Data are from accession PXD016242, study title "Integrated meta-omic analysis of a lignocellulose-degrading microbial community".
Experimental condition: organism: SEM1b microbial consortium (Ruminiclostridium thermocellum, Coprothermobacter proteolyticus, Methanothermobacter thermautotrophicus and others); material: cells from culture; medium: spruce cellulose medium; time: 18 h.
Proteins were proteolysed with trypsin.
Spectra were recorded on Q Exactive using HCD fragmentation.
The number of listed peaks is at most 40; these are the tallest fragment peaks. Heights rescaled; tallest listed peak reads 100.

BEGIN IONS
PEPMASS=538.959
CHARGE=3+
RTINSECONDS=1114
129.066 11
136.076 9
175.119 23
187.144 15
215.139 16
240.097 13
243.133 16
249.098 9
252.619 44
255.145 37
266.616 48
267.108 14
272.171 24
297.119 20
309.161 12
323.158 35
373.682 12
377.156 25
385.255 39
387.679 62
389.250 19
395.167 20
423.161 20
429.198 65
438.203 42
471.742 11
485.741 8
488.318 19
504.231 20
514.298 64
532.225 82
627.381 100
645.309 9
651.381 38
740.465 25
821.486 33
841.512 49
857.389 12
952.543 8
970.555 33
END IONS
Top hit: HEQHLETILELPR
ID confidence: near certain
Competing matches: none close
Calculated monoisotopic mass: 1613.8526 Da | Cleavages seen: 11 of 12 | From protein: Uroporphyrinogen decarboxylase (URO-D) domain-containing protein (TEPIRE1_0336, U4QIK4) | Position in protein: 310-322 | Measured neutral mass: 1613.855 Da | Peptide ends: one end was not made by the enzyme
Annotation: y1+ (175.119); TI-CO internal (187.144); TI internal (215.139); LE internal (243.133); b2-H2O+ (249.098); y2-NH3+ (255.145); b4++ (266.616); b2+ (267.108); y2+ (272.171); b5++ (323.158); b3-H2O+ (377.156); y3+ (385.255); b6++ (387.679); b3+ (395.167); b7-H2O++ (429.198); b7++ (438.203); b8-H2O++ (485.741); a4+ (504.231); y4+ (514.298); b4+ (532.225); y5+ (627.381); b5+ (645.309); y6+ (740.465); y7+ (841.512); b7-H2O+ (857.389); y8-H2O+ (952.543); y8+ (970.555)